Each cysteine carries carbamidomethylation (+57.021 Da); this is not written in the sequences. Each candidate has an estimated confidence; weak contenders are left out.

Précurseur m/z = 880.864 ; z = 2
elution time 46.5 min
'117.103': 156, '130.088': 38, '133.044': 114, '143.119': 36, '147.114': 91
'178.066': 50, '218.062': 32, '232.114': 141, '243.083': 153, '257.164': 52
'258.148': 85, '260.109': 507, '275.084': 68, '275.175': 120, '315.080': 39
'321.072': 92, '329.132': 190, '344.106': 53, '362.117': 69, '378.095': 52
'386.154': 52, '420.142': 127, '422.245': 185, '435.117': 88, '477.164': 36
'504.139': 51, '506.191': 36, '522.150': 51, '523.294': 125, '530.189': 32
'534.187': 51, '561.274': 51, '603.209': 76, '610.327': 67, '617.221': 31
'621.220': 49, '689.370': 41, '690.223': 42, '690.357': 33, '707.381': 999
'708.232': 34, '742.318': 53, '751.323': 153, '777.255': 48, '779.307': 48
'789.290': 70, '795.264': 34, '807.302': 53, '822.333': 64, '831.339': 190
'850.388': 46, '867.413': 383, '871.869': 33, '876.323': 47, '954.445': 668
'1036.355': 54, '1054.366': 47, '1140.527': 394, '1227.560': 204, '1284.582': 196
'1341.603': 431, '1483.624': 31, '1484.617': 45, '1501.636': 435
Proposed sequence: VCCGGSWSCPSTFQK [99%]
Modifications: only the fixed ones | Explained intensity: 87% | Cleavages seen: 14 of 14 | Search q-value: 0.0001 | Protein: Uncharacterized protein C11orf52 (C11orf52, Q96A22) | Neutral mass: 1759.713 Da
Identified fragments: 707.381 y6 | 954.445 y8 | 260.109 b2 | 1501.636 y13 | 1341.603 y12 | 1140.527 y9 | 867.413 y7 | 1227.560 y10 | 1284.582 y11 | 831.339 y14²⁺ | 422.245 y3 | 751.323 y13²⁺ | 232.114 a2 | 420.142 b3 | 523.294 y4 | 275.175 y2 | 133.044 C(cam) immonium | 321.072 int. CC | 147.114 y1 | 435.117 int. CCGG | 258.148 y2-NH3 | 603.209 b6-H2O | 789.290 b7-H2O | 362.117 int. CGGS | 275.084 int. CGG | 610.327 y5 | 822.333 y14-H2O²⁺ | 1036.355 b9-H2O | 807.302 b7 | 742.318 y13-H2O²⁺ | 257.164 y2-H2O | 378.095 int. CCG | 534.187 b5 | 561.274 int. PSTFQ | 621.220 b6 | 779.307 a7 | 1054.366 b9 | 876.323 b8-H2O | 850.388 y7-NH3 | 1484.617 y13-NH3 | 689.370 y6-H2O | 130.088 y1-NH3 | 477.164 b4 | 506.191 a5 | 690.357 y6-NH3 | 871.869 parent-H2O²⁺ | 218.062 int. CG | 1483.624 y13-H2O

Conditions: The biological material was derived from Homo sapiens. Conditions of this sample: strain: HEK293T; material: cells. The proteins had been digested by trypsin. Instrument = Orbitrap Fusion Lumos.